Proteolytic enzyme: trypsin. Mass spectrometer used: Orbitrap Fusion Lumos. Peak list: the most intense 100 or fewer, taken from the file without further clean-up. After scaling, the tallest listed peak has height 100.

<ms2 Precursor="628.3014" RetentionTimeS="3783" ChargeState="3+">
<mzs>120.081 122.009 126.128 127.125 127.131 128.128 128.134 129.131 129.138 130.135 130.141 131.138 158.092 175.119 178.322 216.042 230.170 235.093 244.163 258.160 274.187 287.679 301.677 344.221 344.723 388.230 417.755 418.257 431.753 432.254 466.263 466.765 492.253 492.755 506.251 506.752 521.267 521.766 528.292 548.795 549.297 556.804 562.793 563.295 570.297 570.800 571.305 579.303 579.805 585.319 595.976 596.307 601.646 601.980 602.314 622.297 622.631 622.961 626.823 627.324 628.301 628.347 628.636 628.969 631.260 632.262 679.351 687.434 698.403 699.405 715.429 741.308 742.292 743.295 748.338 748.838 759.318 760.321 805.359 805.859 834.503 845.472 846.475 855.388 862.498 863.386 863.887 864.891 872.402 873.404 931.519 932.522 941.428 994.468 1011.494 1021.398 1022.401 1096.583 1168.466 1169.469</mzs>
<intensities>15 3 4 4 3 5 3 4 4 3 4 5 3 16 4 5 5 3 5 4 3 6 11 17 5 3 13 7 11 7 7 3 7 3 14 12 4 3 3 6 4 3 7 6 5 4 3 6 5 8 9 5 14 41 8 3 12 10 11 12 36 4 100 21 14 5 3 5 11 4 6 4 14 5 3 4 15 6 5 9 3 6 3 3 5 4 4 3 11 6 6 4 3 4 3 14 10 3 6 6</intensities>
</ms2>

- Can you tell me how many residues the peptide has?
  Number of residues: 12.

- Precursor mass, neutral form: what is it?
  Multiplying (m/z − 1.00728) by 3 gives a neutral mass of 1881.882 Da.

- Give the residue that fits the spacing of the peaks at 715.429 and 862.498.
  The gap comes to 147.069. The residue that fits is phenylalanine (F), residue mass 147.068.

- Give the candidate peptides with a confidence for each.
  (+229.16)-RESIFC(+45.99)IQY(+79.97)NVR, 0.99

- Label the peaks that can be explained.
  628.301,p 3+
175.119,y1
120.081,imm F
759.318,y5
1021.398,y7
742.292,y5-NH3
506.251,b6 2+
631.260,y4
622.631,p-NH3 3+
506.752,b6 2+ iso1
431.753,b5 2+
698.403,b4-NH3
301.677,b3 2+
872.402,y6
1022.401,y7 iso1
622.961,p-NH3 3+ iso1
805.859,b10 2+ iso1
585.319,b3-NH3
562.793,b7 2+
432.254,b5 2+ iso1
873.404,y6 iso1
563.295,b7 2+ iso1
1168.466,y8
845.472,b5-NH3
760.321,y5 iso1
715.429,b4
1169.469,y8 iso1
687.434,a4
743.295,y5-NH3 iso1
216.042,imm Y(ph)
128.128,tag reporter
632.262,y4 iso1
862.498,b5
805.359,b10 2+
230.170,intact tag
131.138,tag reporter
129.131,tag reporter
129.138,tag reporter
130.141,tag reporter
994.468,b6-NH3
748.838,b9 2+ iso1
127.125,tag reporter
699.405,b4-NH3 iso1
258.160,b2 2+
126.128,tag reporter
846.475,b5-NH3 iso1
130.135,tag reporter
128.134,tag reporter
622.297,p-H2O 3+
748.338,b9 2+
274.187,y2
158.092,y1-NH3
127.131,tag reporter
388.230,y3
1011.494,b6
834.503,a5